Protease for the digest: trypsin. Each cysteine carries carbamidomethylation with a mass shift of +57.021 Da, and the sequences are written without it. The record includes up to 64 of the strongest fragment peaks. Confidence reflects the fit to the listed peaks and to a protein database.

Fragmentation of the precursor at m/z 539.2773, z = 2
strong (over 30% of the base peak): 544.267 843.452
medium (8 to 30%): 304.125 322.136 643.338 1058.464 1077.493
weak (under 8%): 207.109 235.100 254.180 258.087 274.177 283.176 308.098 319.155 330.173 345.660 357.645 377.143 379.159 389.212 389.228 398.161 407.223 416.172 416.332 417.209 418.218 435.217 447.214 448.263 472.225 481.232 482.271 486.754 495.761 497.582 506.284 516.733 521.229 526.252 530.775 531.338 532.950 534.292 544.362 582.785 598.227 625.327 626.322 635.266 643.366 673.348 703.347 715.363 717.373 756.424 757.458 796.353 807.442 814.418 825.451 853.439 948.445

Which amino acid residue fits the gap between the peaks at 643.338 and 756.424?
Between the peaks lies a gap of 113.086, matching leucine or isoleucine (L/I), for which the residue mass is 113.084.

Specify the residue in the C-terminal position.
Lysine, K.

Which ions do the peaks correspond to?
y3 +GDK: 319.16
y4 +Q: 447.21
y5 +P: 544.27
y6 +V: 643.34
y7 +L: 756.42
y8 +S: 843.45
y9++ +F: 495.76
b3 +SFS: 322.14
b4 +L: 435.22
b5 +V: 534.29
y5-H2O: 526.25
y6-H2O: 625.33
y6-NH3: 626.32
y8-H2O: 825.45
y9-H2O++: 486.75
b3-H2O: 304.13
b4-H2O: 417.21
a2: 207.11
a4: 407.22
precursor-NH3++: 530.78
internal-PQGD: 398.16

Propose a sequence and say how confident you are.
1) SFSLVPQGDK (0.99)